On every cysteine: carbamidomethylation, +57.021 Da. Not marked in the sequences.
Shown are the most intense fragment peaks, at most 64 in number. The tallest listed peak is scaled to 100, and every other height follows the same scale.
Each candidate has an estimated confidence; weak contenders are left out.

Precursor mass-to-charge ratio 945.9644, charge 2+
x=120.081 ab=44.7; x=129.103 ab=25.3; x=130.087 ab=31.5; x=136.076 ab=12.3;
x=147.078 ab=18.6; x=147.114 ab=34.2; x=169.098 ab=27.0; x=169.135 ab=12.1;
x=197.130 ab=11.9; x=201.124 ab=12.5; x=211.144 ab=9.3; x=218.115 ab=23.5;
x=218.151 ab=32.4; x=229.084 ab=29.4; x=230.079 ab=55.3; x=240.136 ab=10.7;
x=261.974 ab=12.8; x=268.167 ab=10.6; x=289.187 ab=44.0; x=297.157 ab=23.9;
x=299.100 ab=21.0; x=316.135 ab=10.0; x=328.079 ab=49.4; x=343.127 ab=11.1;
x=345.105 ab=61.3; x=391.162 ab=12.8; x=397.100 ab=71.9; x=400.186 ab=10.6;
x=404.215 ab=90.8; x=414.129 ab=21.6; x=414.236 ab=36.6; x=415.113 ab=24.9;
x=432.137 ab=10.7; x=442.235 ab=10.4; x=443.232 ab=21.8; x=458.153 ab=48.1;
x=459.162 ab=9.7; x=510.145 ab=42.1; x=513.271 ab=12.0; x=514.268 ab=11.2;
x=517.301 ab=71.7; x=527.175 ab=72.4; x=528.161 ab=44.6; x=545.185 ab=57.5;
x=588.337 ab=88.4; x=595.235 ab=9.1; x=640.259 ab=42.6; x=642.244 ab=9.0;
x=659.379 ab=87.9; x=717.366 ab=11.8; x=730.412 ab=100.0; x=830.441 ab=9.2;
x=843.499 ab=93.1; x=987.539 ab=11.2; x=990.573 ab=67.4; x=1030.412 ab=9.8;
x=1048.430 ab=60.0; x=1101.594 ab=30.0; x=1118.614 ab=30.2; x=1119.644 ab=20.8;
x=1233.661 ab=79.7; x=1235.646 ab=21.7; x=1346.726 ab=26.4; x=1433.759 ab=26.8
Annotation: 147.114 -> y1 +K, 218.151 -> y2 +A, 289.187 -> y3 +A, 404.215 -> y4 +D, 517.301 -> y5 +I, 588.337 -> y6 +A, 659.379 -> y7 +A, 730.412 -> y8 +A, 843.499 -> y9 +L, 990.573 -> y10 +F, 1118.614 -> y11 +Q, 1233.661 -> y12 +D, 1346.726 -> y13 +L, 1433.759 -> y14 +S, 229.084 -> b2 +[Acetyl]-AD, 343.127 -> b3 +N, 458.153 -> b4 +D, 545.185 -> b5 +S, 1048.430 -> b9, 129.103 -> y1-H2O, 130.087 -> y1-NH3, 201.124 -> y2-NH3, 1101.594 -> y11-NH3, 527.175 -> b5-H2O, 528.161 -> b5-NH3, 640.259 -> b6-H2O, 1030.412 -> b9-H2O, 230.079 -> DN internal, 345.105 -> DND internal, 391.162 -> DQF internal, 432.137 -> DNDS internal, 120.081 -> immonium F
Ranking:
* [Acetyl]-ADNDSLDQFLAAAIDAAK, almost certain
Mods: acetylation on the N-terminus
Molecular formula: C81H127N21O31
Precursor mass error: +7.2 ppm
Observed mass: 1889.914 Da

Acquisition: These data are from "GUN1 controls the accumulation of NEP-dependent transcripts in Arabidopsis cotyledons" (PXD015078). The sample was prepared from Arabidopsis thaliana. Proteins were proteolysed with trypsin. Instrument used: Q Exactive.